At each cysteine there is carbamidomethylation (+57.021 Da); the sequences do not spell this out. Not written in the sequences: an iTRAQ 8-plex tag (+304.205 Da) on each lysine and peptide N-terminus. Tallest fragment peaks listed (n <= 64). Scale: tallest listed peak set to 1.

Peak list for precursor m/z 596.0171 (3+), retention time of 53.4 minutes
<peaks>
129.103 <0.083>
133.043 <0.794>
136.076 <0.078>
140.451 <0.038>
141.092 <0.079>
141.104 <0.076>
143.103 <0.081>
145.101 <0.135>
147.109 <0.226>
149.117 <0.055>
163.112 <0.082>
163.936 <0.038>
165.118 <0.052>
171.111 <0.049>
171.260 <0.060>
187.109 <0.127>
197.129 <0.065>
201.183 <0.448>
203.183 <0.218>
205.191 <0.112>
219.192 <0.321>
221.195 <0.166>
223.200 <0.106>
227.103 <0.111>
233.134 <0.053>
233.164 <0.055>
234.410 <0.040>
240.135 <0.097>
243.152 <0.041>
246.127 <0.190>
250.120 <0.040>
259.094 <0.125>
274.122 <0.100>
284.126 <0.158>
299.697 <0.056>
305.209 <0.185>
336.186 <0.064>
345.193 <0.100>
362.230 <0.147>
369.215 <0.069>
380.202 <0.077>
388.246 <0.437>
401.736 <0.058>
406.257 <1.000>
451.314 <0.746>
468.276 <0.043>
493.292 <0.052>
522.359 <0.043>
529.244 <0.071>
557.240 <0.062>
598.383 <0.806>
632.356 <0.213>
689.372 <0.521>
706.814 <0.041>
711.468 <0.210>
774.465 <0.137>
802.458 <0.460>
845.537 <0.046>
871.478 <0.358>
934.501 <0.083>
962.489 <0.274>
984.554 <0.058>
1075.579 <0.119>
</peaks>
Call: TPEGLCLLFK
How sure: firm, 99%
Also possible: none close
Modified residues: only the fixed ones; Calculated monoisotopic mass: 1785.0320 Da; Share of listed intensity explained: 51%; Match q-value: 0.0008; Neutral mass: 1785.029 Da
Identified fragments: 133.043 is C(cam) immonium | 299.697 is y_2(2+) | 305.209 is intact tag | 406.257 is b_1 | 451.314 is y_1 | 557.240 is int PEGLC | 598.383 is y_2 | 632.356 is b_3 | 689.372 is b_4 | 711.468 is y_3 | 774.465 is a_5 | 802.458 is b_5 | 962.489 is b_6 | 1075.579 is b_7

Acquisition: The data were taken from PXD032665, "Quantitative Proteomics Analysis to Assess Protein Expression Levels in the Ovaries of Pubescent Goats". Origin (species): Capra hircus. Experimental condition: strain: Anhui white goat; material: ovary; itraq mix: prepubertal and pubertal ovaries. Proteins were subjected to digestion with trypsin. These spectra were measured on Q Exactive HF.